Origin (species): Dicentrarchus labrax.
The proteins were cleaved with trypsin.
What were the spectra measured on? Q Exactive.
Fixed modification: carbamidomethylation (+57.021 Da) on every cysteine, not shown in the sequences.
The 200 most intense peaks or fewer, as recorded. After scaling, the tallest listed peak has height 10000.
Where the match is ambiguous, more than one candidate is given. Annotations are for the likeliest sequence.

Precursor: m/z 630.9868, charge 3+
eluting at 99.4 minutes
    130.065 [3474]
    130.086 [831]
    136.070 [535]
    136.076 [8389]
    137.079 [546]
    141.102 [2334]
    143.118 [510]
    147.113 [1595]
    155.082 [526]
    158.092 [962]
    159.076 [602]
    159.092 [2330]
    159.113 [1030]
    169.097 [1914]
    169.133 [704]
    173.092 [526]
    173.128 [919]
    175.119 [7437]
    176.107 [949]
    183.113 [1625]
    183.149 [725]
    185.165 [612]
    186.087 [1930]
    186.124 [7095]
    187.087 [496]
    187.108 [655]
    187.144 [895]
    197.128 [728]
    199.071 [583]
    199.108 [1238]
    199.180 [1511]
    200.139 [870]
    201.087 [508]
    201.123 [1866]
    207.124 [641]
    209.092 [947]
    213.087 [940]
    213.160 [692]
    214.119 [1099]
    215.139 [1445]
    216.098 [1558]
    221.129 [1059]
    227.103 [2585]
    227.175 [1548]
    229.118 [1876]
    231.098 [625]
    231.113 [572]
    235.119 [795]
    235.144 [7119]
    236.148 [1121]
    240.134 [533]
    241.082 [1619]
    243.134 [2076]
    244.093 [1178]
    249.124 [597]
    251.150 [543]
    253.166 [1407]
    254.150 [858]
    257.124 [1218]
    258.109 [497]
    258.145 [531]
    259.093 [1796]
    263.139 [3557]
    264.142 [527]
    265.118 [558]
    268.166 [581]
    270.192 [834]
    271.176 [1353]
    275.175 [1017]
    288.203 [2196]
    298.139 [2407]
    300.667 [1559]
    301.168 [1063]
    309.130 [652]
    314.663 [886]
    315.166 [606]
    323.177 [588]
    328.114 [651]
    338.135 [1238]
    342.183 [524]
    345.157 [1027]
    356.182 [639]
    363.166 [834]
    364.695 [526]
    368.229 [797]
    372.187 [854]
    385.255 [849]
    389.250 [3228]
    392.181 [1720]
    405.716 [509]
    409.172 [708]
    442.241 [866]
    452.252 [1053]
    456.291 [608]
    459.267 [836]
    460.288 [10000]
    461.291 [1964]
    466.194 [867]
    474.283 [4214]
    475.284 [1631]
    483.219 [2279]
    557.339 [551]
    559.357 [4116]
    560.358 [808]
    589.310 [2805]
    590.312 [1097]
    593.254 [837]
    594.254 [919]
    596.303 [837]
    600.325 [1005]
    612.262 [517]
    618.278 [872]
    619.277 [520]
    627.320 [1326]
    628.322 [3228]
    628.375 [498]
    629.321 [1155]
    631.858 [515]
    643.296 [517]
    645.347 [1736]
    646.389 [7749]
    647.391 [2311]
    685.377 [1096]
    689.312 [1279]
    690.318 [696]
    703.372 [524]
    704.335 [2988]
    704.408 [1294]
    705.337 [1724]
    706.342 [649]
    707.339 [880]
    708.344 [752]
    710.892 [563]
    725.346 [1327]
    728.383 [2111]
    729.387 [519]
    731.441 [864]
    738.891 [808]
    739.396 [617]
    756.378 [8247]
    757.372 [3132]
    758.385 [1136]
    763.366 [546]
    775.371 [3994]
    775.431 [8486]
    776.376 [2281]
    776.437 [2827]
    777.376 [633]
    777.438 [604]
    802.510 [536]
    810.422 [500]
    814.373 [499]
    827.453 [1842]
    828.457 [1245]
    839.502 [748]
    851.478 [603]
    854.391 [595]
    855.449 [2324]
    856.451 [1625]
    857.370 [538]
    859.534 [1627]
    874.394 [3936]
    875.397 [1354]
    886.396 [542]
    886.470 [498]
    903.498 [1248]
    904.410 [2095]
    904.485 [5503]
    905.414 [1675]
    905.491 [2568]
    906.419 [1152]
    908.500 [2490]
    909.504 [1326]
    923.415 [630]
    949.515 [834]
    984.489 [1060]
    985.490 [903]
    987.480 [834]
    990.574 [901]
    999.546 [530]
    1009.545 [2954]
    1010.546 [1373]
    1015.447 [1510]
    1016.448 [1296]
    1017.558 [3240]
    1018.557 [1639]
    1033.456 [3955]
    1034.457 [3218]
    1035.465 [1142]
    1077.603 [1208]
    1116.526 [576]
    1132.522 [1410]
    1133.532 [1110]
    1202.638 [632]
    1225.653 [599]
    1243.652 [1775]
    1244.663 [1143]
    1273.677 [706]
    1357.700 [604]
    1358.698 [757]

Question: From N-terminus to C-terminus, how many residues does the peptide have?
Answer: Number of residues: 17.

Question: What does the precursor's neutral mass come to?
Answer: 1889.939 Da; that is (m/z − 1.00728) times 3.

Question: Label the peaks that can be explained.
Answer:
- y4, 460.288
- y7, 775.431
- immonium Y, 136.076
- y6, 646.389
- y1, 175.119
- a2, 235.144
- y3-H2O^2+, 186.124
- y5, 559.357
- b8, 874.394
- b2, 263.139
- y9, 1017.558
- y3, 389.250
- y7 isotope, 776.437
- internal EP, 227.103
- internal PEA, 298.139
- y6 isotope, 647.391
- internal PEAGQ, 483.219
- y2, 288.203
- internal LE, 243.134
- y4 isotope, 461.291
- internal GQ, 186.087
- internal SV-H2O, 169.097
- internal VE, 229.118
- internal VE-CO, 201.123
- internal EE, 259.093
- b3, 392.181
- y9 isotope, 1018.557
- internal EE-H2O, 241.082
- internal TL, 215.139
- b8 isotope, 875.397
- y2-NH3, 271.176
- b6, 689.312
- internal EP-CO, 199.108
- internal AGQ, 257.124
- a2 isotope, 236.148
- internal SV-CO, 159.113
- y1-NH3, 158.092
- internal EP-H2O, 209.092
- internal TL-CO, 187.144
- b5, 618.278
- internal PEAGQL, 596.303
- y2-H2O, 270.192
- b9, 987.480
- y5 isotope, 560.358
- internal TL-H2O, 197.128
- y12, 1273.677
- b6 isotope, 690.318
- internal SV, 187.108
- y11, 1202.638
- internal EE-CO, 231.098
- y7 2nd isotope, 777.438
- b10, 1116.526
- immonium Y isotope, 137.079
- b8-NH3, 857.370
- internal SVA-H2O, 240.134
- internal SVA, 258.145
- y9-H2O, 999.546
- b2 isotope, 264.142
- internal AT, 173.092
- internal AT-H2O, 155.082
- b5 isotope, 619.277
- internal EA, 201.087
- y8-H2O, 886.470
- y6-H2O, 628.375
- internal EAG, 258.109

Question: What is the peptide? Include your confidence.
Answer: YVEPEAGQLEESVATLR (confidence 0.99)

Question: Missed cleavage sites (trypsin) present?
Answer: None were missed.

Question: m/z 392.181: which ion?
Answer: Identity of m/z 392.181: b3 - the first 3 residues (YVE), charge 1+.

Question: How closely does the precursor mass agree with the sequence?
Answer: Taking 630.9863 as the calculated m/z, the error equals +0.8 ppm.

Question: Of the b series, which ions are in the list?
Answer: b2, b3, b5, b6, b8, b9 and b10.